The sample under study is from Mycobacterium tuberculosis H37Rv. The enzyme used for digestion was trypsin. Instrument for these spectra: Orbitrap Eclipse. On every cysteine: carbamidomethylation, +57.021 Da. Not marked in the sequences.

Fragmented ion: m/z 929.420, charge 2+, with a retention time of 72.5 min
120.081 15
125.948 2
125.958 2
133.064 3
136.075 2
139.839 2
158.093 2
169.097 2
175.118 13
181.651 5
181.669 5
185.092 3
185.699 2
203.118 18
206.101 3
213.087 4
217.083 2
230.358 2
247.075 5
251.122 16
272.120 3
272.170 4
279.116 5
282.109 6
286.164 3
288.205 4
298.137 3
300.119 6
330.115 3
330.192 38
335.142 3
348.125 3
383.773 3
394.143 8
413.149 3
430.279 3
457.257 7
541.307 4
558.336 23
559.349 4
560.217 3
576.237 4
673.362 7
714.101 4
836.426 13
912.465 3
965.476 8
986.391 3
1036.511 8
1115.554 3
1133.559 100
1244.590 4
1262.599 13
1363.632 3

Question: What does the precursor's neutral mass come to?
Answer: 1856.825 Da, calculated as (m/z − 1.00728) × 2.

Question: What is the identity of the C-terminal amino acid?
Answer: R = arginine.

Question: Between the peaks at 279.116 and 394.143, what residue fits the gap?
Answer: Delta = 115.027; match: aspartate (D) (residue mass 115.027).

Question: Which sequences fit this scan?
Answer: FMDTTEPAEYDQAALR (confident)

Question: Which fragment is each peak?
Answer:
y10 1133.559
y5 558.336
a2 251.122
F immonium 120.081
y11 1262.599
y1 175.118
y7 836.426
b3 394.143
y9 1036.511
y8 965.476
y6 673.362
int MD 247.075
b2 279.116
y2 288.205
y5-NH3 541.307
y11-H2O 1244.590
int EPA 298.137
y10-H2O 1115.554
int MDT 348.125
y4 430.279
int MDT-H2O 330.115
int DT 217.083
int PA 169.097
Y immonium 136.075
y1-NH3 158.093

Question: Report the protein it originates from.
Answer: Uncharacterized protein Rv2715 (Rv2715, P9WNH3), residues 292 to 307.

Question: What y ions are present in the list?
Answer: y1, y2, y4, y5, y6, y7, y8, y9, y10 and y11.